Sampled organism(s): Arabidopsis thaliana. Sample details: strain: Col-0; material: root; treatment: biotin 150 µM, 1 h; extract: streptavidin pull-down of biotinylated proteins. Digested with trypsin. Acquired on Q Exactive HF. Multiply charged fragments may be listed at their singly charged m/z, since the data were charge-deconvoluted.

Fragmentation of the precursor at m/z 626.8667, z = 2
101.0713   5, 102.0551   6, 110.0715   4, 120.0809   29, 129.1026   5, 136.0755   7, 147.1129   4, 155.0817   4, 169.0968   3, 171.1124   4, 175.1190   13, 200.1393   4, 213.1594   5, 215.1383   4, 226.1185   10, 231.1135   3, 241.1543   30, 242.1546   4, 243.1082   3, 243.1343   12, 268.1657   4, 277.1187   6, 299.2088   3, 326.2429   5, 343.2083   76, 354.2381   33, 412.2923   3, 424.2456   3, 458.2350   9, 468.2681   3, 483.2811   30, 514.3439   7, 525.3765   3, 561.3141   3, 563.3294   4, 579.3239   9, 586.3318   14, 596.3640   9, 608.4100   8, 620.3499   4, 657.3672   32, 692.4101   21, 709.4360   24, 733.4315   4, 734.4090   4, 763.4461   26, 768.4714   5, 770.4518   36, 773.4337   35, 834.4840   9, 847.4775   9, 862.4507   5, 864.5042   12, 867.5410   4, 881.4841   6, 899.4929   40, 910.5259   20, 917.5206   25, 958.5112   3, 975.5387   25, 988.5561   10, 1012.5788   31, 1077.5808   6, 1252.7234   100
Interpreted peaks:
175.12	y1 +R
343.21	y3 +PA
458.24	y4 +D
586.33	y5 +K
657.37	y6 +A
770.45	y7 +L
899.49	y8 +E
1012.58	y9 +L
241.15	b2 +(fo)-IV
354.24	b3 +L
483.28	b4 +E
596.36	b5 +L
910.53	b8 +AKD
881.48	y8-H2O
213.16	a2
326.24	a3
1252.72	precursor
169.10	int(PA)
200.14	int(AK)
215.14	int(LE-CO)
243.13	int(LE)
102.06	Imm-E
What it could be:
1. (fo)-IVLELAKDPAR	fairly high, 85%
Mods: formylation on the N-terminus | Theoretical neutral mass: 1251.7187 Da | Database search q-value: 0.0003 | Neutral mass: 1251.719 Da